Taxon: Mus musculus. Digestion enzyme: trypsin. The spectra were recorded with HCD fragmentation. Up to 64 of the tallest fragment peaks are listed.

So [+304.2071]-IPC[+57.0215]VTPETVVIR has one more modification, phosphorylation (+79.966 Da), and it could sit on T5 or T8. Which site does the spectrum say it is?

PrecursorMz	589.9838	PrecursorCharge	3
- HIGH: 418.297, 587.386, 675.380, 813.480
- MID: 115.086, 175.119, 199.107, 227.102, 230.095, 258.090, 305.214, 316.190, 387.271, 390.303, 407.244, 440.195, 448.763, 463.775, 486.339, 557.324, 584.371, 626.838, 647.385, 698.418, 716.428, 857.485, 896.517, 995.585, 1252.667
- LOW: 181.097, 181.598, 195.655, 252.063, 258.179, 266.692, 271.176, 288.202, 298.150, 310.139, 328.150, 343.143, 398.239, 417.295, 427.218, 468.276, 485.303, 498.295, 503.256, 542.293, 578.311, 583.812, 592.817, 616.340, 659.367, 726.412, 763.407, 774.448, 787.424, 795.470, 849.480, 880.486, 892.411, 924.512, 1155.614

y5 at 587.386, y6 at 716.428 and y7 at 813.480: consistent with T5, not with T8. The site of modification is T5; the peptide is [+304.2071]-IPC[+57.0215]VT[+79.9663]PETVVIR.

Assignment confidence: firm
What each peak is: 175.119 -> y1, 199.107 -> int. PE-CO, 227.102 -> int. PE, 230.095 -> int. PC[+57.0215]-CO, 258.090 -> int. PC[+57.0215], 271.176 -> y2-NH3, 288.202 -> y2, 305.214 -> tag ion, 310.139 -> int. PET-H2O, 328.150 -> int. PET, 387.271 -> y3, 390.303 -> a1, 398.239 -> y7-H2O²⁺, 407.244 -> y7²⁺, 418.297 -> b1, 427.218 -> int. PETV, 448.763 -> y8-H3PO4²⁺, 486.339 -> y4, 498.295 -> y9-H3PO4²⁺, 557.324 -> parent-H3PO4³⁺, 578.311 -> y10-H3PO4²⁺, 587.386 -> y5, 626.838 -> y11-H3PO4²⁺, 647.385 -> a3, 675.380 -> b3, 698.418 -> y6-H2O, 716.428 -> y6, 774.448 -> b4, 795.470 -> y7-H2O, 813.480 -> y7, 857.485 -> b5-H3PO4, 896.517 -> y8-H3PO4, 995.585 -> y9-H3PO4, 1155.614 -> y10-H3PO4, 1252.667 -> y11-H3PO4